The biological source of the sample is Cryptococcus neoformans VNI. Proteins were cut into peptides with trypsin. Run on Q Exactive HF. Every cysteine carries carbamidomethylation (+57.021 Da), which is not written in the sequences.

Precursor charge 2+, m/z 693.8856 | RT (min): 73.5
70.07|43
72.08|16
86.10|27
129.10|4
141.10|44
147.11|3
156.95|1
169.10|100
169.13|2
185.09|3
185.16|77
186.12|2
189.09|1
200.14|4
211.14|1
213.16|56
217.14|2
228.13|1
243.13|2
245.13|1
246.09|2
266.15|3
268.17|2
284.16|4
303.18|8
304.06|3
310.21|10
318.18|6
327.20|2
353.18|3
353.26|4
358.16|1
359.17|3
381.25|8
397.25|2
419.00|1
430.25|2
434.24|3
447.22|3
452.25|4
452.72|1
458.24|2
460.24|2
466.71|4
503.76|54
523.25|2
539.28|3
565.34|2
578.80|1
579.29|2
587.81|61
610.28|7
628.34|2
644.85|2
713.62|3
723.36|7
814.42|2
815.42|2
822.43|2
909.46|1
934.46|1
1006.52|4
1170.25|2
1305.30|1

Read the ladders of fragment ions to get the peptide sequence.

The precursor at m/z 693.8856, charge 2+, has a neutral mass of 1385.757 Da.

The y ions, taken from the C-terminus, build up from water plus a proton (19.018):
y1 147.11: +128.09 = K
y3 318.18: +171.07 = a gap (could be G + N, in either order)
y4 447.22: +129.04 = E
y5 610.28: +163.06 = Y
y6 723.36: +113.08 = L/I
y7 822.43: +99.07 = V
y8 909.46: +87.03 = S
y9 1006.52: +97.06 = P
Delta mass, final y ion to intact peptide (MH+): 380.24 = residues left unassigned

In the b series, reading runs from the N-terminus and begins at a proton (1.007):
b2 213.16: +212.15 = a gap (could be L/I + V, in either order)
b3 310.21: +97.05 = P
b4 381.25: +71.04 = A
b6 565.34: +184.09 = a gap (could be P + S, in either order)

These steps get as far as [gap 212.15]PAPSVLYE[gap 171.07]K, leaving the gaps open. Each L may be isoleucine.

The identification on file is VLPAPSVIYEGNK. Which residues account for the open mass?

212.15 Da is VL, whose residues add up to 212.152.
171.07 Da is GN, whose residues add up to 171.064.
The peptide's calculated mass is 1385.755 Da.

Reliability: 99%
Interpreted peaks: 147.11 = y1, 318.18 = y3, 447.22 = y4, 610.28 = y5, 723.36 = y6, 822.43 = y7, 909.46 = y8, 1006.52 = y9, 503.76 = y9++, 539.28 = y10++, 587.81 = y11++, 213.16 = b2, 310.21 = b3, 381.25 = b4, 565.34 = b6, 129.10 = y1-H2O, 353.18 = y6-H2O++, 578.80 = y11-H2O++, 579.29 = y11-NH3++, 185.16 = a2, 353.26 = a4, 141.10 = internal PA-CO, 169.10 = internal PA, 185.09 = internal PS, 211.14 = internal LP, 266.15 = internal PAP, 284.16 = internal PSV, 397.25 = internal PSVI, 452.25 = internal PAPSV, 70.07 = immonium P, 72.08 = immonium V, 86.10 = immonium L/I